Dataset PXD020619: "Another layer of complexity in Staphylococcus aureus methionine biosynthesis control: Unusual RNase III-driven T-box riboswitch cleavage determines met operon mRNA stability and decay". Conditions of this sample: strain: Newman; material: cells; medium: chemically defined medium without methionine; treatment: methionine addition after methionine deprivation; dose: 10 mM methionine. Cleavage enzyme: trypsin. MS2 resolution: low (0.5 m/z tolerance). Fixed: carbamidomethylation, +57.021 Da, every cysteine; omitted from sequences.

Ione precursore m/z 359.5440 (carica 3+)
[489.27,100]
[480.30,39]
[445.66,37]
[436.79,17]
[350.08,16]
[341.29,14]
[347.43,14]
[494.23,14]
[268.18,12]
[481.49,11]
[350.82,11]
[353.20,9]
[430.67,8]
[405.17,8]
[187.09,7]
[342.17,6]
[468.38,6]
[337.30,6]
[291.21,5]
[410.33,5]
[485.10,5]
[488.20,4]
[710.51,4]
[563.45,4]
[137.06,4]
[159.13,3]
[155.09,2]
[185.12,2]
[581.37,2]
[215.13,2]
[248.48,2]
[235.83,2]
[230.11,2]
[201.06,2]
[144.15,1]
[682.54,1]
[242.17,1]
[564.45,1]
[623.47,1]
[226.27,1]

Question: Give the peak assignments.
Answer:
- 155.09: y1 +K(+8)
- 268.18: y2 +L
- 468.38: y4 +AE
- 581.37: y5 +L
- 291.21: y5++
- 410.33: y7++ +HT
- 445.66: y8++ +A
- 489.27: y9++ +S
- 187.09: b2 +VS
- 405.17: b8++
- 137.06: y1-H2O
- 563.45: y5-H2O
- 436.79: y8-H2O++
- 480.30: y9-H2O++
- 159.13: a2
- 564.45: y5-H2O 13C

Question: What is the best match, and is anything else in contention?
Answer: VSAHTLAELK(+8)
How sure: 99%

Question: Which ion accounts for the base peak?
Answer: The identity of the m/z 489.27 peak is y9++: the last 9 residues (SAHTLAELK), charge 2+.

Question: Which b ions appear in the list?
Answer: b2 and b8.